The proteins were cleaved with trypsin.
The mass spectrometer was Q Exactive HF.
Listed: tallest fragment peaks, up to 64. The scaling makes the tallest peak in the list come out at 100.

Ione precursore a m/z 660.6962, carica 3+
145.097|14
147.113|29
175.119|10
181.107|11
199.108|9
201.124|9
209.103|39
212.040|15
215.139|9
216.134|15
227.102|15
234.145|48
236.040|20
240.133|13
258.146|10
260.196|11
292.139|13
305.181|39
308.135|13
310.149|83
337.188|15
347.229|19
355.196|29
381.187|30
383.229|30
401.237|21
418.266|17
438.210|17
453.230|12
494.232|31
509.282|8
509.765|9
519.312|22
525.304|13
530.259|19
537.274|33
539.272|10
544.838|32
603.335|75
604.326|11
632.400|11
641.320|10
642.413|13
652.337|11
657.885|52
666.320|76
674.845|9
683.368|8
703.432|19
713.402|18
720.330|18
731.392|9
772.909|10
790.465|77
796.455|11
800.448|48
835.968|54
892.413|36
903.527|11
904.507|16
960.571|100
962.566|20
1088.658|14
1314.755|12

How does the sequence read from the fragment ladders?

Precursor m/z 660.6962, charge 3+, neutral mass 1979.067 Da.

y ladder, read from the C-terminal end, beginning with water plus a proton (19.018):
y1 147.113: +128.095 = K
y2 234.145: +87.032 = S
y3 305.181: +71.036 = A
y4 418.266: +113.085 = L/I
y5 519.312: +101.046 = T
y6 632.400: +113.088 = L/I
y7 703.432: +71.032 = A
y8 790.465: +87.033 = S
y10 960.571: +170.106 = maybe A + V, or G + L/I; order not shown
y11 1088.658: +128.087 = K
y13 1314.755: +226.097 = maybe E + P; order not shown
The last y ion falls 665.32 short of MH+, which corresponds to a gap (residues unknown)

Start at 1.007 (a proton) and follow the b series from the N-terminus:
b? 310.149: +309.142 = a gap (residues unknown)
b? 381.187: +71.038 = A
b? 438.210: +57.023 = G
b? 537.274: +99.064 = V
b? 666.320: +129.046 = E
b? 892.413: +226.093 = maybe E + P; order not shown

Partial sequence: {309.142}AGVE{226.093}K{170.106}SALTLASK. L stands for leucine or isoleucine, which have the same mass.

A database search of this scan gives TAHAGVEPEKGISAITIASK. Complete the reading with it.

Gap 309.142 -> TAH (309.144)
Gap 226.093 -> PE (226.095)
Gap 170.106 -> GI (170.106)
Whole peptide: calculated 1979.069 Da, measured 1979.067.

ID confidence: 99%
Labelled peaks: y1 = 147.113, y2 = 234.145, y3 = 305.181, y4 = 418.266, y5 = 519.312, y6 = 632.400, y7 = 703.432, y8 = 790.465, y10 = 960.571, y11 = 1088.658, y11++ = 544.838, y13 = 1314.755, y13++ = 657.885, y16++ = 800.448, y17++ = 835.968, y18++ = 904.507, y18+++ = 603.335, b3 = 310.149, b4 = 381.187, b5 = 438.210, b6 = 537.274, b7 = 666.320, b9 = 892.413, b11++ = 539.272, b14++ = 674.845, b15++ = 731.392, y2-H2O = 216.134, y4-NH3 = 401.237, y4-NH3++ = 201.124, y14-H2O++ = 713.402, b3-H2O = 292.139, b11-H2O++ = 530.259, b16-H2O++ = 772.909, a2 = 145.097, a6 = 509.282, internal AH-CO = 181.107, internal EP-CO = 199.108, internal AH = 209.103, internal IT = 215.139, internal EP = 227.102, internal EK-H2O = 240.133, internal EK = 258.146, internal PEK-H2O = 337.188, internal PEK = 355.196, internal PEKGI = 525.304